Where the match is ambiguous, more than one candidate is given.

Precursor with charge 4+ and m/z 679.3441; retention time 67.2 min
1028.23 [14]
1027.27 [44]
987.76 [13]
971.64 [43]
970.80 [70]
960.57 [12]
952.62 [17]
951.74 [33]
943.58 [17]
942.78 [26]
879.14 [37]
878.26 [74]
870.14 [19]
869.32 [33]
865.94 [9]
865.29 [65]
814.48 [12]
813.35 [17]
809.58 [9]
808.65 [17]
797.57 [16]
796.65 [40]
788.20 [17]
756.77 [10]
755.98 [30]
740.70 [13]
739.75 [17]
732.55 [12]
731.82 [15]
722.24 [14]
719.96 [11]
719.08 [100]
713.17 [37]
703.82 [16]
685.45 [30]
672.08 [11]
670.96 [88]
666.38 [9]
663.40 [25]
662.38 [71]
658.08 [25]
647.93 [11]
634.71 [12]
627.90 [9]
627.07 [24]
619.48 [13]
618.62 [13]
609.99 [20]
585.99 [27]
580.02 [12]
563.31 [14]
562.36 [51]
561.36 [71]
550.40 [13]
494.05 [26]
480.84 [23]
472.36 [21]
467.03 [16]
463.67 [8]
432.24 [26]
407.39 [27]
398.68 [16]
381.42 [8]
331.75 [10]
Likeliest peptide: NKEQQNAFYEILHLPNLTEEQR (99%)
Molecular formula: C119H184N34O39 | Theoretical neutral mass: 2713.3460 Da | Precursor error: +0.5 ppm | Backbone bonds with an ion: 10 of 21 | Protein: Immunoglobulin G-binding protein A (spa, P38507) | Protein's organism: Staphylococcus aureus | Stretches of unproven order: N1-A7, I11-H13, P15-N16, E20-R22
Marked peaks: b7++ = 407.39, y3 = 432.24, b8++ = 480.84, y4 = 561.36, b10++ = 627.07, y5 = 662.38, y5 isotope = 663.40, b18+++ = 719.08, y13++ = 796.65, b13++ = 808.65, b7 = 813.35, b14++ = 865.29, y14++ = 878.26, y15++ = 951.74, b8 = 960.57, b16++ = 970.80, b17++ = 1027.27

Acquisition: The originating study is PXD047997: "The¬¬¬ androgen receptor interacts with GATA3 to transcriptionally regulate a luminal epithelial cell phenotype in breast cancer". Source organism: Homo sapiens. Experimental condition: material: breast cancer cell line chromatin; extract: chromatin immunoprecipitation (RIME). The enzyme used for digestion was trypsin. The spectra come from LTQ Orbitrap Velos, and fragmentation was by CID. Low-resolution MS/MS; allow 0.5 m/z on fragment masses.